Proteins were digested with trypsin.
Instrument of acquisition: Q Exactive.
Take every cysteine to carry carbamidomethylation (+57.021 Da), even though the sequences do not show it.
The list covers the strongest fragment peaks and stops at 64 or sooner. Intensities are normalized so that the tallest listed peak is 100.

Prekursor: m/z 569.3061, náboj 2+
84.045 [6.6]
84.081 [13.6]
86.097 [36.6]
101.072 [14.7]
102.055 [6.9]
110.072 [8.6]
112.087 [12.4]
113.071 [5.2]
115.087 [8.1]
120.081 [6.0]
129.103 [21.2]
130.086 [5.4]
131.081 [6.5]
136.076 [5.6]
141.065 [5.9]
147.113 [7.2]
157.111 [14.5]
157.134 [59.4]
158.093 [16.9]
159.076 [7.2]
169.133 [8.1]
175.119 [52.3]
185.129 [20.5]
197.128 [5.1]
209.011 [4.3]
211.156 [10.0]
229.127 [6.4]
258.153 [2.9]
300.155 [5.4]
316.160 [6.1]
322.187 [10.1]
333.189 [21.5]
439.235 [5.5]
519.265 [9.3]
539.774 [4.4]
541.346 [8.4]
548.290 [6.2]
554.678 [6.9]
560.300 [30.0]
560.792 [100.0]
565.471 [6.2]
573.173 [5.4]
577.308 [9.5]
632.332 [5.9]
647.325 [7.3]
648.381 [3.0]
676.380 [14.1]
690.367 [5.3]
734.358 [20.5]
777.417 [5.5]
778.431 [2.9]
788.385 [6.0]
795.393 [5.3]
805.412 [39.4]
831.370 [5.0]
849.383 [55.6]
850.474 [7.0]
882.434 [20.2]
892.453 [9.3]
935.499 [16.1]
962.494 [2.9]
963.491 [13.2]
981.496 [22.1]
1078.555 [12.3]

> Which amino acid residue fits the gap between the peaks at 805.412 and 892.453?
Difference 87.041, in line with serine (S) (residue mass 87.032).

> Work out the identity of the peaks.
175.119 y1 +R | 333.189 y3 +SA | 632.332 y6 +AVE | 795.393 y7 +Y | 882.434 y8 +S | 981.496 y9 +V | 577.308 b5 | 676.380 b6 +V | 805.412 b7 +E | 892.453 b8 +S | 963.491 b9 +A | 158.093 y1-NH3 | 229.127 y2-NH3 | 316.160 y3-NH3 | 788.385 b7-NH3 | 648.381 a6 | 935.499 a9 | 560.300 parent-H2O 2+ | 560.792 parent-NH3 2+ | 131.081 internal-SA-CO | 141.065 internal-SA-H2O | 159.076 internal-SA | 300.155 internal-AVE | 84.045 immonium E-H2O | 102.055 immonium E | 112.087 immonium R-NH3 | 136.076 immonium Y

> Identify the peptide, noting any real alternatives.
RVSYAVESAR
Match confidence: almost certain, 99%
Next best: none in contention